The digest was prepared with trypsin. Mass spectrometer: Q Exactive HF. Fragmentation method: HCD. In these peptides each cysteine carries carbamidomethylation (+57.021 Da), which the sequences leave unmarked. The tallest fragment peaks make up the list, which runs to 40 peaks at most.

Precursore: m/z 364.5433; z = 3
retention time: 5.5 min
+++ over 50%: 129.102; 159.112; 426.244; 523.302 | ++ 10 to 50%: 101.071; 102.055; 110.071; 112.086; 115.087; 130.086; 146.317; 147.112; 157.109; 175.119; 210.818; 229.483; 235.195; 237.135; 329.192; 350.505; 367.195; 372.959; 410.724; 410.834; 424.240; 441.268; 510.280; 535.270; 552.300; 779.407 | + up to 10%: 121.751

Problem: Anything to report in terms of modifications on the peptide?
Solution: No.

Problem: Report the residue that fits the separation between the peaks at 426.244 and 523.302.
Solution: The spacing of 97.058 matches proline (P), whose residue mass is 97.053.

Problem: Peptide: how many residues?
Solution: Length: 9 residues.

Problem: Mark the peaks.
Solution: 175.119 [y1], 329.192 [y3], 426.244 [y4], 523.302 [y5], 779.407 [y7], 157.109 [b2 2+], 441.268 [b3], 410.724 [b7 2+], 424.240 [b3-NH3], 552.300 [b4-NH3], 510.280 [internal RQQP], 101.071 [Imm-Q], 112.086 [Imm-R-NH3]

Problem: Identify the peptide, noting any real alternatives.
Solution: RRQQPPGPR
Assignment confidence: 0.99

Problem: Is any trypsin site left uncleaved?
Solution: 2 left uncut: after R1 and R2.

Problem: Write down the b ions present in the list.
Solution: b2, b3 and b7.